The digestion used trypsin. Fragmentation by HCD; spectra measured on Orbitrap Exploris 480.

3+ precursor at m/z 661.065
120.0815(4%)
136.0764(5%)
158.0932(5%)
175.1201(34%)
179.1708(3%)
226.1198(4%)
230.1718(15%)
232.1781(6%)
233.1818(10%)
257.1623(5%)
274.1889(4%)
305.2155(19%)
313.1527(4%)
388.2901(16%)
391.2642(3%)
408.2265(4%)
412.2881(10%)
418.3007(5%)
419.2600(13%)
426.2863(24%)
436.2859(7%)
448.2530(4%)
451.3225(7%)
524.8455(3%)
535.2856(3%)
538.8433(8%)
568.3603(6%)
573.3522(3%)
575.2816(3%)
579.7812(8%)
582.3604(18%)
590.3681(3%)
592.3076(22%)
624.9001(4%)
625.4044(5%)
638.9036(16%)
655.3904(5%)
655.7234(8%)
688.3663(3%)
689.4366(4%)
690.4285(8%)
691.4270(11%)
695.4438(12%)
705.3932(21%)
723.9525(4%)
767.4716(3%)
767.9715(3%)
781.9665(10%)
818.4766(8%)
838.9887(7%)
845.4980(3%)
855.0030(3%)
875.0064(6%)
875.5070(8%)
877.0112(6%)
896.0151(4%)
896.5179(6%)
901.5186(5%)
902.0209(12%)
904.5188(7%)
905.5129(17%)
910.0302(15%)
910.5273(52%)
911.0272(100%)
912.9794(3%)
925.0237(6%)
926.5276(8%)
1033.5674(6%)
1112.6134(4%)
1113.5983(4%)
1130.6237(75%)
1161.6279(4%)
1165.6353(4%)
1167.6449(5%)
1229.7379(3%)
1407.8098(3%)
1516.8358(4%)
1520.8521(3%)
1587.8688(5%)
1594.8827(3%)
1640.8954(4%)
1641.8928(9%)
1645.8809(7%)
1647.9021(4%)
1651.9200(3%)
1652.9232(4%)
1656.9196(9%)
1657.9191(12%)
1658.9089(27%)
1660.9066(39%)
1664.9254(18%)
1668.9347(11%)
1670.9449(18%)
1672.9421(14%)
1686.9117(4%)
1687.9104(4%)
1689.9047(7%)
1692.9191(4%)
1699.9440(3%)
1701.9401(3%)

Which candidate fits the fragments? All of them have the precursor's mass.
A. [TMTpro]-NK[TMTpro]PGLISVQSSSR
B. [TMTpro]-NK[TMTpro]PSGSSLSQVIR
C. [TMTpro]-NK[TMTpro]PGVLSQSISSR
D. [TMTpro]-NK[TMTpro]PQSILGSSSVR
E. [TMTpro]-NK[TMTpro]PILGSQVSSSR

(D)

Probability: 99%
Fragment matches: y_1 at 175.1201; y_2 at 274.1889; y_4 at 448.2530; y_5 at 535.2856; y_6 at 592.3076; y_7 at 705.3932; y_8 at 818.4766; y_9 at 905.5129; y_10 at 1033.5674; y_11 at 1130.6237; y_12^2 at 781.9665; b_1 at 419.2600; b_2^2 at 426.2863; b_4^2 at 538.8433; b_5^2 at 582.3604; b_6^2 at 638.9036; b_7^2 at 695.4438; b_8^2 at 723.9525; b_9^2 at 767.4716; y_1-17 at 158.0932; y_2-17 at 257.1623; y_6-17 at 575.2816; y_7-17 at 688.3663; y_11-18 at 1112.6134; y_11-17 at 1113.5983; b_5-18^2 at 573.3522; b_11-18^2 at 845.4980; a_1 at 391.2642; p-17^3 at 655.3904; int PQS at 313.1527; intact tag at 305.2155; p-17^3+i at 655.7234; b_9^2+i at 767.9715